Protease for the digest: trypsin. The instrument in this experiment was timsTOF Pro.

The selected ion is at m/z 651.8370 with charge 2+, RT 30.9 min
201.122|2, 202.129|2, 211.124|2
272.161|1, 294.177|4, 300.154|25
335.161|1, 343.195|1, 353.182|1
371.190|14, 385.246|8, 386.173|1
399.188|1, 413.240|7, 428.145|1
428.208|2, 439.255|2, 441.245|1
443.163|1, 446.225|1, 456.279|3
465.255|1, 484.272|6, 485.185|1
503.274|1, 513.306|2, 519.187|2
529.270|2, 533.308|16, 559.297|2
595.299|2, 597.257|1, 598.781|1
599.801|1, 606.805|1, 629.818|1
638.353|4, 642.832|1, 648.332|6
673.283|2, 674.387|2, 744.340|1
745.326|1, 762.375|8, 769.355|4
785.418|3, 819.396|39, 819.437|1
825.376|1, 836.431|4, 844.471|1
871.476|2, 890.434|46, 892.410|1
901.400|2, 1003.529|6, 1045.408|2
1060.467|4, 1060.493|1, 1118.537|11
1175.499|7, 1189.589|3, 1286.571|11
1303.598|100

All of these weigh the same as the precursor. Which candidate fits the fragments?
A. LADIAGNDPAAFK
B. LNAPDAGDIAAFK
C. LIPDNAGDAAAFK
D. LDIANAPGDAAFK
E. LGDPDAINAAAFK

The answer is A. Count the b and y ions that match: 13 for A, 3 for B, 4 for C, 6 for D and 3 for E.

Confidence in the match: 0.99
Assigned peaks:
* 272.161 = a3+
* 294.177 = y2+
* 300.154 = b3+
* 371.190 = int(ADIA)
* 385.246 = a4+
* 413.240 = b4+
* 456.279 = a5+
* 484.272 = b5+
* 533.308 = y5+
* 595.299 = y12++
* 642.832 = parent-H2O++
* 648.332 = y6+
* 762.375 = y7+
* 819.396 = y8+
* 890.434 = y9+
* 1003.529 = y10+
* 1118.537 = y11+
* 1189.589 = y12+